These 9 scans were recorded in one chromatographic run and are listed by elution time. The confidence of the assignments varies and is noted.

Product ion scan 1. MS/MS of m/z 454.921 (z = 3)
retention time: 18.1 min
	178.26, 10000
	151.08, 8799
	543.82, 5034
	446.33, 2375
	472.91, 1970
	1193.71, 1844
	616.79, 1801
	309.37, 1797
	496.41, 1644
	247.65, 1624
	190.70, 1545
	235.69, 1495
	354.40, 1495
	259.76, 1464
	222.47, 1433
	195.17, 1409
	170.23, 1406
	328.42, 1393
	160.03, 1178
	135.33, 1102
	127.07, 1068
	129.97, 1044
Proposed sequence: no reliable match

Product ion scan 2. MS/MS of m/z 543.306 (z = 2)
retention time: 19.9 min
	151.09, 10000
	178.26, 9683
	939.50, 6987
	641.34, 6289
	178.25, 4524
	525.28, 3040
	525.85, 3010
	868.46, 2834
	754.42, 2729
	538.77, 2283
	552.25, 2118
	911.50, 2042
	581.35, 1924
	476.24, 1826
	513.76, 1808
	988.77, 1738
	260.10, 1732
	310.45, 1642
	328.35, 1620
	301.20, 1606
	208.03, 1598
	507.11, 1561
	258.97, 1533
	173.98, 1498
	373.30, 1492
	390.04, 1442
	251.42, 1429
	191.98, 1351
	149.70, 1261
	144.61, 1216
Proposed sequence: not identified

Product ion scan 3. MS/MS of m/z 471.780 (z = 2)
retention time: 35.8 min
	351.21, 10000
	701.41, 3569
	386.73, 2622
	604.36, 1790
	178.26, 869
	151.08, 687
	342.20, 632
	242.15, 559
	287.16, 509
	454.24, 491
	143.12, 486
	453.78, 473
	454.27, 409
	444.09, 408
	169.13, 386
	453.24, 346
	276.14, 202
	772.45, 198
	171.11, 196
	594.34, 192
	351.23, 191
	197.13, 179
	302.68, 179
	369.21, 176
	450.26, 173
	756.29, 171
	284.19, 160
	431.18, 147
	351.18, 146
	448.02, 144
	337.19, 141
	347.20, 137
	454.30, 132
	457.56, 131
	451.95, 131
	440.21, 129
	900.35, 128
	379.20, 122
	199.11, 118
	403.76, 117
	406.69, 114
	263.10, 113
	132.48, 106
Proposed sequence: not identified

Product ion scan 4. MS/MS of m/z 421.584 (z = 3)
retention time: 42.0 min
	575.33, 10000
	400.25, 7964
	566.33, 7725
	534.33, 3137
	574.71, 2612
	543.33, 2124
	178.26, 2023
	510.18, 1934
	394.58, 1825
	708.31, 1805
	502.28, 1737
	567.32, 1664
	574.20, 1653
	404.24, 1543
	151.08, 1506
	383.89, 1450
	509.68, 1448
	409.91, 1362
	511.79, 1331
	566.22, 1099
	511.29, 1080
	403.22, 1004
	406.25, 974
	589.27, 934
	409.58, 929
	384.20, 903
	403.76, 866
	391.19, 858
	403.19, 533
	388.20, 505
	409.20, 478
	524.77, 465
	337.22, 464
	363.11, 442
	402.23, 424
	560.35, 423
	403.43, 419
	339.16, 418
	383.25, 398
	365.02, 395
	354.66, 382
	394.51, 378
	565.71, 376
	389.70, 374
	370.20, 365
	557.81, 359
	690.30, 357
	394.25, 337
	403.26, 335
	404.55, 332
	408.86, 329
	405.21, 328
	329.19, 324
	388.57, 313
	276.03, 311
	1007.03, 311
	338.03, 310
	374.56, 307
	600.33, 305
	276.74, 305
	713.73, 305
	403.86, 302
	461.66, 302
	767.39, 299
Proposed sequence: not identified

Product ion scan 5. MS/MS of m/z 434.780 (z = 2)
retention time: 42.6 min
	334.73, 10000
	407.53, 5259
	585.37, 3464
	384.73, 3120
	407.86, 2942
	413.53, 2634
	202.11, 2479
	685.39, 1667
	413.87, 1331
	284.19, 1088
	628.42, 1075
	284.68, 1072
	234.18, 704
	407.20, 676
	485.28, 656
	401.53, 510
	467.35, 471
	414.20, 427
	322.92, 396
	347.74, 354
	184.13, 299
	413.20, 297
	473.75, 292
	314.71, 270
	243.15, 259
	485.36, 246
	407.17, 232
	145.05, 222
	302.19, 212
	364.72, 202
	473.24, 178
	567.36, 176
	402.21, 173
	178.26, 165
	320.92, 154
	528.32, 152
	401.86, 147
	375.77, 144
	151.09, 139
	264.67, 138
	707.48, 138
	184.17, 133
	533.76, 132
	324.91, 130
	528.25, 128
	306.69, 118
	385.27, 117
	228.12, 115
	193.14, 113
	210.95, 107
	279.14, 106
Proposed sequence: no peptide assigned

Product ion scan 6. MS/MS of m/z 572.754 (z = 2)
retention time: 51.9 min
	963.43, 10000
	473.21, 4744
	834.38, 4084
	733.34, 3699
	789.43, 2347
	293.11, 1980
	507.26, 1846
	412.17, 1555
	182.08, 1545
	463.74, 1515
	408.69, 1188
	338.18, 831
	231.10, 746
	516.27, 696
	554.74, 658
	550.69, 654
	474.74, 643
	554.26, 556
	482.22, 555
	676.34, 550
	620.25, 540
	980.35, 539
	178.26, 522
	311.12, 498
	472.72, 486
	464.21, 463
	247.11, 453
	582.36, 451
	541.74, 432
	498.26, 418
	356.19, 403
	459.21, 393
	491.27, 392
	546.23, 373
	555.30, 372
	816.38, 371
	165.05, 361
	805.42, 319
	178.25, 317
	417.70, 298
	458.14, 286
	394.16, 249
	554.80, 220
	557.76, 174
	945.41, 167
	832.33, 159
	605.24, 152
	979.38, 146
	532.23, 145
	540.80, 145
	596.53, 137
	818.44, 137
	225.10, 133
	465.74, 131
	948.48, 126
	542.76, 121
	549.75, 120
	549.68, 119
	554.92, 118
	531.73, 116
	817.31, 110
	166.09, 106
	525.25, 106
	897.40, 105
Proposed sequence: not identified

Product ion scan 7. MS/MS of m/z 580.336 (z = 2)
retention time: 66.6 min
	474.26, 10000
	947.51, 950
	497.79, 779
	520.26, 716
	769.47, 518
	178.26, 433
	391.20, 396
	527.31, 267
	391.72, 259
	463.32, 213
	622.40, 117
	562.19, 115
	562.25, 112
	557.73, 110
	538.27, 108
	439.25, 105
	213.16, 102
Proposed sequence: no peptide assigned

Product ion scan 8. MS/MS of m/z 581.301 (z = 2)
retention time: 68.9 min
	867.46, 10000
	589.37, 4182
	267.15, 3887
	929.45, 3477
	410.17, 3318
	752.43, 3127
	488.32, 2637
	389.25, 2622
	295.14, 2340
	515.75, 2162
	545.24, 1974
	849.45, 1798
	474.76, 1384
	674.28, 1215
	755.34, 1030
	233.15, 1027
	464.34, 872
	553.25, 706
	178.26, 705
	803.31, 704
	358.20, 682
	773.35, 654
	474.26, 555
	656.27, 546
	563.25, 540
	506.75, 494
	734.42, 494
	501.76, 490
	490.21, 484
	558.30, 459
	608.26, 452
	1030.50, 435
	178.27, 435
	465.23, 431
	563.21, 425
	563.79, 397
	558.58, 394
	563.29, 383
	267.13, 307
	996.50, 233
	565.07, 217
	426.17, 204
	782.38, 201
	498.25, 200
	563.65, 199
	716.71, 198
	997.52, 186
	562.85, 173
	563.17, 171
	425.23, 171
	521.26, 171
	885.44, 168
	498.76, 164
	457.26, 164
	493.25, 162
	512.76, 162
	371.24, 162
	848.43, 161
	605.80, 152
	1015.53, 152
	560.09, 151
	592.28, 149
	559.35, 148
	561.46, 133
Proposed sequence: unassigned

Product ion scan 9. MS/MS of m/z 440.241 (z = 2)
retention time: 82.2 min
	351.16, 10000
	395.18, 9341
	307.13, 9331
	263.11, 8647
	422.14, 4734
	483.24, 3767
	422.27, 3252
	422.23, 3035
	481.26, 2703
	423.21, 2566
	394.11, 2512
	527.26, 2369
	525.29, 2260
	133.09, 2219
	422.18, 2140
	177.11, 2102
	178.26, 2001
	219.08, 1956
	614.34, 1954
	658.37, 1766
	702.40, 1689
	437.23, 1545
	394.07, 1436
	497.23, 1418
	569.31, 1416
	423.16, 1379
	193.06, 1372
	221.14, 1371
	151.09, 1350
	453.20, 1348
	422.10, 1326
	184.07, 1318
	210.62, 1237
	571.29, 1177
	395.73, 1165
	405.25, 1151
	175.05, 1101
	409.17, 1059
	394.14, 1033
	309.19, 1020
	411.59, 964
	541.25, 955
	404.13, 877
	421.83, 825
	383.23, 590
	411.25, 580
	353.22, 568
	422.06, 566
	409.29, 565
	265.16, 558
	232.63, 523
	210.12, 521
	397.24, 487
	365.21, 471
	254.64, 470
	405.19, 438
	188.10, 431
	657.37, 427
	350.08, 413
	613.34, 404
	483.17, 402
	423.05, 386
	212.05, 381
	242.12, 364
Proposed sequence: unassigned

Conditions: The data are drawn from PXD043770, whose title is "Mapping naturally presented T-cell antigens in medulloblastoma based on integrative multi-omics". Sample source (organism): Homo sapiens. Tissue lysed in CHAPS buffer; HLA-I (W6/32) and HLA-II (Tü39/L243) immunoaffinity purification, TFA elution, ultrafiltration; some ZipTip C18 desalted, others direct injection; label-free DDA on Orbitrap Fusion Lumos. Sample conditions: material: brain tumor tissue; clinical group: medulloblastoma; extract: HLA class I immunoprecipitation (W6/32). The analysis was done without digesting the sample with a protease. The mass spectrometer used was Orbitrap Fusion Lumos, with CID as the fragmentation method.